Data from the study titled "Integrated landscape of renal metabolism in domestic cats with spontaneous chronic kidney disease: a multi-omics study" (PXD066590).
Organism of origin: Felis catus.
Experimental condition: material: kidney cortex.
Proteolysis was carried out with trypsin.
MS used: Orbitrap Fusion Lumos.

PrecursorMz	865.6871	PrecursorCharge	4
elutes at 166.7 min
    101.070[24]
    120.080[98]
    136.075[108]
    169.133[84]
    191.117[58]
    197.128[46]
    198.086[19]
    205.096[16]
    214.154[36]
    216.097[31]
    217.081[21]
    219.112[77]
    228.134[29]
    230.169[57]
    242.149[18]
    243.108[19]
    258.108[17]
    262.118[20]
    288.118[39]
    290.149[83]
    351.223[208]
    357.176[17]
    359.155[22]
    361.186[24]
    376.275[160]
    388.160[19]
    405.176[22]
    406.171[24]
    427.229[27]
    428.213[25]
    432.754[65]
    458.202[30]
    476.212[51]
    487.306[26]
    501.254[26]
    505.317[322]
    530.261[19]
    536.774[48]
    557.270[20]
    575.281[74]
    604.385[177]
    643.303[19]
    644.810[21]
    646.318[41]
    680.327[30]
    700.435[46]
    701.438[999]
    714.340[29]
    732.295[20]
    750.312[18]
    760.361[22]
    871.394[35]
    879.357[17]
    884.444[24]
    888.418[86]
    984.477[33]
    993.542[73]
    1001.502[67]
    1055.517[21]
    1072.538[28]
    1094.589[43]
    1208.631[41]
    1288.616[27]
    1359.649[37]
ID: AFAADVANQLATDAVQIFGGSGFNTEYPVEK[+229.1629]
Chance of being right: 0.99
Could also be: nothing close
PTMs: a TMT 6/10/11-plex tag on K31 | Elemental formula: C153[13C]4H236N37[15N]O50 | Monoisotopic mass: 3458.7197 Da | Error: -0.1 ppm | Matched intensity: 91% | Bond coverage: 20 of 30 | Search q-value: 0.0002 | Protein: Medium-chain specific acyl-CoA dehydrogenase, mitochondrial (ALDH1A3, A0ABI7Y1A1) | Position in protein: 419-449 | Taxon: Felis catus | Observed mass: 3458.719 Da | Order taken from the database: A1-F2, T12-D13, V15-F23
Annotated peaks: {"101.070": "Q immonium", "120.080": "F immonium", "136.075": "Y immonium", "169.133": "PV-28 internal", "191.117": "a2", "197.128": "PV internal", "198.086": "NT-18 internal", "205.096": "FG internal", "214.154": "QL-28 internal", "216.097": "NT internal", "217.081": "TD internal", "219.112": "b2", "228.134": "VQ internal", "230.169": "cleaved tag", "242.149": "QL internal", "243.108": "NQ internal", "258.108": "AAD internal", "262.118": "FN internal", "288.118": "ATD internal", "290.149": "b3", "351.223": "y4(2+)", "357.176": "AADV internal", "359.155": "ATDA internal", "361.186": "b4", "376.275": "y1", "405.176": "FAAD internal", "406.171": "SGFN internal", "427.229": "ANQL internal", "432.754": "y5(2+)", "458.202": "b5-18", "476.212": "b5", "487.306": "y2-18", "505.317": "y2", "557.270": "b6-18", "575.281": "b6", "604.385": "y3", "646.318": "b7", "701.438": "y4", "760.361": "b8", "871.394": "b9-17", "888.418": "b9", "984.477": "b10-17", "993.542": "y6", "1001.502": "b10", "1055.517": "b11-17", "1072.538": "b11", "1094.589": "y7", "1208.631": "y8", "1288.616": "b13", "1359.649": "b14"}